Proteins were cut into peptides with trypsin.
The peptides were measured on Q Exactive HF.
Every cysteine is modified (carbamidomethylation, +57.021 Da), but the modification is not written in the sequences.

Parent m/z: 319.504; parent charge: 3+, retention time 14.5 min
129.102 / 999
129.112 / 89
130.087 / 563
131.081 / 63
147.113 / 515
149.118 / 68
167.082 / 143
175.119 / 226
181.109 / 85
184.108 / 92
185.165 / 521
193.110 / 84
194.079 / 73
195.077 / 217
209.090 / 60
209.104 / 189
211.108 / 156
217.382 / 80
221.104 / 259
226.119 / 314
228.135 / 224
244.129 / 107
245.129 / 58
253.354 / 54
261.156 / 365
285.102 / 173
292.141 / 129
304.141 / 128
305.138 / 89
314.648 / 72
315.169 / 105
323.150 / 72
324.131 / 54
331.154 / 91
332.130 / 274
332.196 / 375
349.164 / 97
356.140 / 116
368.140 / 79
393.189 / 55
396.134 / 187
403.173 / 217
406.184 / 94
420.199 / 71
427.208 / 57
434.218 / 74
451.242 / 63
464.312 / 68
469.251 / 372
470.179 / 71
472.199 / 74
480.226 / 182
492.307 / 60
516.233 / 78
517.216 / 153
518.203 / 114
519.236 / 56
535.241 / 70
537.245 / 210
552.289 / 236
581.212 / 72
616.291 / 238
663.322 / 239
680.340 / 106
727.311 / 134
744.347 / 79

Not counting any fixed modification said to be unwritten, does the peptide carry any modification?
Yes. Reportable: oxidation on M4.

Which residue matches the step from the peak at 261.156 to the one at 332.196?
The residue mass of alanine (A) is 71.037, which matches the gap of 71.040.

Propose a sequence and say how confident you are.
IVQM[+15.9949]HANK 99%

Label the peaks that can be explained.
129.102,y_1-H2O+
130.087,y_1-NH3+
185.165,a_2+
147.113,y_1+
332.196,y_3+
469.251,y_4+
261.156,y_2+
616.291,y_5+
552.289,y_5-CH4SO+
727.311,y_6-NH3+
356.140,internal-M[+15.9949]HA
244.129,y_2-NH3+
315.169,y_3-NH3+
744.347,y_6+
470.179,internal-M[+15.9949]HAN
451.242,y_4-H2O+
131.081,y_2++

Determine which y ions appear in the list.
y1, y2, y3, y4, y5 and y6.

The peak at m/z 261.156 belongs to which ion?
That's y_2+ at m/z 261.156, in other words the last 2 residues (NK), charge 1+.

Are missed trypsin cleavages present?
None.